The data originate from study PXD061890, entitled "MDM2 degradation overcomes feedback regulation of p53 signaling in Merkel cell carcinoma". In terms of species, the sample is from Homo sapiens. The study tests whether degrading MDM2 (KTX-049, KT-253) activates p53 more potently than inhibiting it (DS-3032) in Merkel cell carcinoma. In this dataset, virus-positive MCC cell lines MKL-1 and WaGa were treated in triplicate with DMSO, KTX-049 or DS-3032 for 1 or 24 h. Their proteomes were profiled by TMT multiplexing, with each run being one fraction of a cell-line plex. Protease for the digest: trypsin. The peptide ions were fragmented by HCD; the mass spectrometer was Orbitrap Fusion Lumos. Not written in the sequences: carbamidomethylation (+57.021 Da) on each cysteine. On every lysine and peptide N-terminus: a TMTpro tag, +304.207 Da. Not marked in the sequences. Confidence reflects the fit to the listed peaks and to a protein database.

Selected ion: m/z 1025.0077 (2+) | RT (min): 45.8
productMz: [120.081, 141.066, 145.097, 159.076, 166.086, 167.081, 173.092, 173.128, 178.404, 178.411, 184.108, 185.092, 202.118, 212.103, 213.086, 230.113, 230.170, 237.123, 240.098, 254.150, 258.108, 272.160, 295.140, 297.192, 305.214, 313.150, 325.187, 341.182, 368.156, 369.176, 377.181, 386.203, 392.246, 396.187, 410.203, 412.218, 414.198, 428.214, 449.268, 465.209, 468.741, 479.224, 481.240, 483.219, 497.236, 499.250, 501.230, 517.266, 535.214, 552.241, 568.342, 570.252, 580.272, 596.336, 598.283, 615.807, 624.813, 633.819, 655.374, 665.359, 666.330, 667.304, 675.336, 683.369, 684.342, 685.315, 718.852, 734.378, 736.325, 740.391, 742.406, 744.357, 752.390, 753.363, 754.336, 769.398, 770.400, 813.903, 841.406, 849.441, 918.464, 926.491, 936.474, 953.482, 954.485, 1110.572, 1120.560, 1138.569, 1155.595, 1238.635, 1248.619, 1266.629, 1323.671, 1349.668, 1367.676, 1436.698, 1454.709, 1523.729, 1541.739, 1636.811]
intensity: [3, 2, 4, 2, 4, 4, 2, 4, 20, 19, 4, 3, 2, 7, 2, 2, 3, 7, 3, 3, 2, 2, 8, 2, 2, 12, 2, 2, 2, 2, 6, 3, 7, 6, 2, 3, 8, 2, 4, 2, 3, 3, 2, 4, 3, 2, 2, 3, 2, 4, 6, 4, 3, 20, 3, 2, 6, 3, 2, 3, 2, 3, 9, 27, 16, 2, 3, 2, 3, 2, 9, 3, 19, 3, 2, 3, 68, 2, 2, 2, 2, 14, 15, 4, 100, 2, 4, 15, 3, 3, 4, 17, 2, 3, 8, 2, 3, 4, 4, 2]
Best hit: SGFSSPSPSQTSSLGTAF (prob. 0.99)
Formula: C83[13C]7H138N20[15N]2O32; Calculated monoisotopic mass: 2048.0023 Da; Explained intensity: 71%; Cleavages seen: 13 of 17; Source protein: Nuclear factor 1 A-type (NFIA, Q12857); Order not fixed by the main ion series: P6-S7, P8-S9, L14-T16
Identified fragments: 166.086 is y1; 237.123 is y2; 392.246 is b1; 449.268 is b2; 596.336 is b3; 683.369 is b4; 770.400 is b5; 954.485 is b7; 1138.569 is b9; 1266.629 is b10; 1367.676 is b11; 1454.709 is b12; 1541.739 is b13; 377.181 is y4-H2O; 665.359 is b4-H2O; 752.390 is b5-H2O; 849.441 is b6-H2O; 936.474 is b7-H2O; 1120.560 is b9-H2O; 1248.619 is b10-H2O; 1349.668 is b11-H2O; 1436.698 is b12-H2O; 1523.729 is b13-H2O; 1636.811 is b14-H2O; 568.342 is a3; 655.374 is a4; 742.406 is a5; 926.491 is a7; 1110.572 is a9; 1238.635 is a10; 141.066 is int(GT-H2O); 145.097 is int(TA-CO); 159.076 is int(GT); 167.081 is int(SP-H2O); 173.092 is int(TA); 185.092 is int(SP); 202.118 is int(QT-CO); 212.103 is int(QT-H2O); 230.113 is int(QT); 254.150 is int(LGT-H2O); 272.160 is int(LGT); 295.140 is int(PSQ-H2O); 313.150 is int(PSQ); 369.176 is int(SPSP); 414.198 is int(PSQT); 497.236 is int(PSPSQ); 501.230 is int(PSQTS); 598.283 is int(PSPSQT); 120.081 is imm(F); 305.214 is whole tag